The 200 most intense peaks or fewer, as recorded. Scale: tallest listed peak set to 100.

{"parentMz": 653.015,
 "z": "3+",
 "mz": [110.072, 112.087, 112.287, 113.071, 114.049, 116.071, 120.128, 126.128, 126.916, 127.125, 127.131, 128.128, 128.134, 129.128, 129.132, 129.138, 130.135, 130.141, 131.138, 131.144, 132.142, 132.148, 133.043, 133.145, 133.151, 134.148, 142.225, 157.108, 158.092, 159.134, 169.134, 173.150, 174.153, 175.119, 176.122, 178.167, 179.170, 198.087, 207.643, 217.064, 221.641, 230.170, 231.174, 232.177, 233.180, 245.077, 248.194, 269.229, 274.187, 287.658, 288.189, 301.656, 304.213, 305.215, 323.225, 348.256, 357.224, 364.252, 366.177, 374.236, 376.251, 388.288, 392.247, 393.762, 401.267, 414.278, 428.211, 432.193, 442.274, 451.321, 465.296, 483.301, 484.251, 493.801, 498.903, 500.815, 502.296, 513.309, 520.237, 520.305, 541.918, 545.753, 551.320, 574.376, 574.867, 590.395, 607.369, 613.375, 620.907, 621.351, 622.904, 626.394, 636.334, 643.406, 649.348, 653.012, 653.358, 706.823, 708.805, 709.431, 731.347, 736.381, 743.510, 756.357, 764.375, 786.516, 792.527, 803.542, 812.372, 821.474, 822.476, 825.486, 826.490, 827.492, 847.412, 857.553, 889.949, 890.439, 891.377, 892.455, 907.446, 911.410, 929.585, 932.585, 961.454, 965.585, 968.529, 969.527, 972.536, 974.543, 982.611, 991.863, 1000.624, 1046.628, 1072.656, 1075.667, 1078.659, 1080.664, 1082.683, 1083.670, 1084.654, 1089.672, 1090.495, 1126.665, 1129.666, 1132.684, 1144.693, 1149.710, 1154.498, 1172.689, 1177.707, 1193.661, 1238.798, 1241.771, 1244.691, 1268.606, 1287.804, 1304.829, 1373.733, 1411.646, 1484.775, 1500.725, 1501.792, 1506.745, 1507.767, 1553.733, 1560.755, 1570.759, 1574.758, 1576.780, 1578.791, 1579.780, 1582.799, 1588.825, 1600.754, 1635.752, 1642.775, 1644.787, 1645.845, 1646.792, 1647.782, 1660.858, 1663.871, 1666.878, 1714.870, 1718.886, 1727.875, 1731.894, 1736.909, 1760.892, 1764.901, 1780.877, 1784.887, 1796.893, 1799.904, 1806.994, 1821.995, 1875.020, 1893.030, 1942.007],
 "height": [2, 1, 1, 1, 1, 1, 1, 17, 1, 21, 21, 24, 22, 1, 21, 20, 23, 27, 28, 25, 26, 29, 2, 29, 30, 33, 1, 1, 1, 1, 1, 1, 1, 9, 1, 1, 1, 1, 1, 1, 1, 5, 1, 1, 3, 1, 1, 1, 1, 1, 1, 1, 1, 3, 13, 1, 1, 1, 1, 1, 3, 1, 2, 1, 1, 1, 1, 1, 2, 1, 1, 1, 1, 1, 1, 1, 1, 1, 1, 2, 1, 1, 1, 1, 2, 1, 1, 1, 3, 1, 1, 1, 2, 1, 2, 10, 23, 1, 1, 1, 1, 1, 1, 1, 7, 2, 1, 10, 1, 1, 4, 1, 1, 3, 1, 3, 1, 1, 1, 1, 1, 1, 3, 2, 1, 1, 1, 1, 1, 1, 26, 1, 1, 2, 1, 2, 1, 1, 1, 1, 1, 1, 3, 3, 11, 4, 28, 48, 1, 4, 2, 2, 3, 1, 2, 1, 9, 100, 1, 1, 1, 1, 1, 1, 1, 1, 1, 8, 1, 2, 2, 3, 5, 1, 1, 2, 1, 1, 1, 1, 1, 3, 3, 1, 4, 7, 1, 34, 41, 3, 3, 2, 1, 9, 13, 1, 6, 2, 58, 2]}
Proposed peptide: [TMTpro]-SQEDM[Oxidation]NEPVK[TMTpro]R
Confidence: 0.90
Also possible: nothing close
Modified residues: a TMTpro tag on the N-terminus, oxidation on M5 and a TMTpro tag on K10 | Monoisotopic mass: 1956.0232 Da | Explained intensity: 45% | Bond coverage: 9 of 10 | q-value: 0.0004 | From protein: CLIP-associating protein 2 isoform X1 (CLASP2, A0A9F5ICQ4)
Ions assigned: 112.087 [immonium R-NH3], 126.128 [reporter], 127.125 [reporter], 127.131 [reporter], 128.128 [reporter], 128.134 [reporter], 129.128 [reporter], 129.132 [reporter], 129.138 [reporter], 130.135 [reporter], 130.141 [reporter], 131.138 [reporter], 131.144 [reporter], 132.142 [reporter], 132.148 [reporter], 133.145 [reporter], 133.151 [reporter], 134.148 [reporter], 157.108 [y1-H2O], 158.092 [y1-NH3], 175.119 [y1], 176.122 [y1 isotope], 304.213 [y2^2+], 305.215 [intact tag], 364.252 [a1], 392.247 [b1], 393.762 [y4-NH3^2+], 502.296 [b2-H2O], 520.305 [b2], 590.395 [y2-NH3], 621.351 [a3], 649.348 [b3], 653.012 [prec^3+], 736.381 [a4], 764.375 [b4], 786.516 [y4-NH3], 803.542 [y4], 847.412 [b5-CH4SO], 911.410 [b5], 932.585 [y5], 961.454 [b6-CH4SO], 1046.628 [y6], 1090.495 [b7-CH4SO], 1129.666 [y7-CH4SO], 1154.498 [b7], 1193.661 [y7], 1244.691 [y8-CH4SO], 1373.733 [y9-CH4SO], 1501.792 [y10-CH4SO], 1764.901 [b10-H2O]

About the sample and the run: The material is from Python bivittatus. Sample conditions: material: heart ventricle tissue; mixed: pooled feeding timepoints (TMT multiplex). Cleaved with trypsin. MS/MS acquired on Q Exactive HF-X. Fragment m/z values are singly charged equivalents where a charge could be assigned, and as recorded otherwise.